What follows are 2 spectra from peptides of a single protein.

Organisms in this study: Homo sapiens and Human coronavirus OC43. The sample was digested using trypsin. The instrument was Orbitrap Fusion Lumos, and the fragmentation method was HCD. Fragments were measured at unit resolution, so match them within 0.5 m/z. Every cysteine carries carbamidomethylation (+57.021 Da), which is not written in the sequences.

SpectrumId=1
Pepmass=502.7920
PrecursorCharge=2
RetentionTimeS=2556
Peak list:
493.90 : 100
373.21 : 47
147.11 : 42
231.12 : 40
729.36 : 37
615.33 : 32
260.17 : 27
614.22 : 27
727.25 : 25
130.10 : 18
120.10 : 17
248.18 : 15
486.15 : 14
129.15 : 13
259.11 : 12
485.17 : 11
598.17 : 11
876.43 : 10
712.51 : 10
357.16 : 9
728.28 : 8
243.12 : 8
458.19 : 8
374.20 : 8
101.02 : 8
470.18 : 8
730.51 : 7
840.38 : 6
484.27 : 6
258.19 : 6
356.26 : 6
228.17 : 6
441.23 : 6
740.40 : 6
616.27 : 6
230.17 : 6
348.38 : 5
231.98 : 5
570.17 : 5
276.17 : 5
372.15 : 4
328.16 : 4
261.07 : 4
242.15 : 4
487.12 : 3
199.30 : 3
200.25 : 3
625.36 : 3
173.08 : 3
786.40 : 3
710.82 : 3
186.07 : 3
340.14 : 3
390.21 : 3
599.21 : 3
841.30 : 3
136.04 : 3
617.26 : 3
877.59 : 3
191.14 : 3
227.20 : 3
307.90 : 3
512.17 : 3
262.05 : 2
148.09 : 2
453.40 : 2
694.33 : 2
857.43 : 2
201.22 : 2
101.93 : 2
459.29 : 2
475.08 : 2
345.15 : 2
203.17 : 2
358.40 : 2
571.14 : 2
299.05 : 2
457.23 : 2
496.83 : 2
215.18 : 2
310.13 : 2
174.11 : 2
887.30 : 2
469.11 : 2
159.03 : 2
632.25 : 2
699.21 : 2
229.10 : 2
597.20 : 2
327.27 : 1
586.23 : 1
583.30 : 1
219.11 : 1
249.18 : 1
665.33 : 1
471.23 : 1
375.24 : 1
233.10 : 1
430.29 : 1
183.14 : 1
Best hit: QFNLEIIK (confidence 0.99)
Peak annotations: 493.90: precursor-H2O(2+), 373.21: y3, 147.11: y1, 729.36: y6, 615.33: y5, 260.17: y2, 614.22: b5-H2O, 727.25: b6-H2O, 130.10: y1-NH3, 120.10: Imm-F, 248.18: a2, 486.15: b4-NH3, 259.11: b2-NH3, 485.17: b4-H2O, 876.43: y7, 243.12: y2-NH3, 374.20: y3+i, 101.02: a1, 730.51: y6+i, 840.38: b7-H2O, 484.27: y4-H2O, 616.27: y5+i, 276.17: b2, 372.15: b3-H2O, 242.15: y2-H2O, 487.12: b4-NH3+i, 390.21: b3, 877.59: y7+i

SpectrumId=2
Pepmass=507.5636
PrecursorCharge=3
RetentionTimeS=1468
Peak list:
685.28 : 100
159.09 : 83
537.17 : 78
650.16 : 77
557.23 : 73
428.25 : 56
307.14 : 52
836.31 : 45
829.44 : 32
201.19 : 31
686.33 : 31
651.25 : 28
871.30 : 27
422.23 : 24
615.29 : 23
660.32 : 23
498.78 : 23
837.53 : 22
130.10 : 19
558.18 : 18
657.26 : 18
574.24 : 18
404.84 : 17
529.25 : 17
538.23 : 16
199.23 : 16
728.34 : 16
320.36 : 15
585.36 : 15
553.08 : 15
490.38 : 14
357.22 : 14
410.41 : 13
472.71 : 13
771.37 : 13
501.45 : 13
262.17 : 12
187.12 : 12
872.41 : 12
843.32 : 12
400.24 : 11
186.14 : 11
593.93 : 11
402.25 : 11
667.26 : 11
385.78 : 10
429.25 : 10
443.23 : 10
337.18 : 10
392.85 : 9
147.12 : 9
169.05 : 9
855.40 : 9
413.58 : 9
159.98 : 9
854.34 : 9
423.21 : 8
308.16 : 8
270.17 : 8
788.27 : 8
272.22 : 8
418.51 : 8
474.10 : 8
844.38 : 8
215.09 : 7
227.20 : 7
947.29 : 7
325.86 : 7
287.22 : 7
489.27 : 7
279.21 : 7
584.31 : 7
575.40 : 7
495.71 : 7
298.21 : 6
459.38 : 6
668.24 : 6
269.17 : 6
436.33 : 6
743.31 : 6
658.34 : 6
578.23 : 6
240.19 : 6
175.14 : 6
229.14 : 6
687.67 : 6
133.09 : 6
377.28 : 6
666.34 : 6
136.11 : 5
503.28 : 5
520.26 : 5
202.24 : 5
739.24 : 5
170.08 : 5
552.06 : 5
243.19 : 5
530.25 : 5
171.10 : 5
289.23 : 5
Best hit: REAAEQWLDDCK (confidence 0.99)
Peak annotations: 685.28: b6, 159.09: Imm-W, 537.17: y4, 650.16: y5, 557.23: b5, 428.25: b4, 307.14: y2, 836.31: y6, 686.33: b6+i, 651.25: y5+i, 871.30: b7, 422.23: y3, 130.10: y1-NH3, 558.18: b5+i, 529.25: a5, 538.23: y4+i, 357.22: b3, 872.41: b7+i, 400.24: a4, 667.26: b6-H2O, 429.25: b4+i, 147.12: y1, 423.21: y3+i, 436.33: b7(2+)

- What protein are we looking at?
  Protein furry homolog-like (FRYL, O94915, Homo sapiens).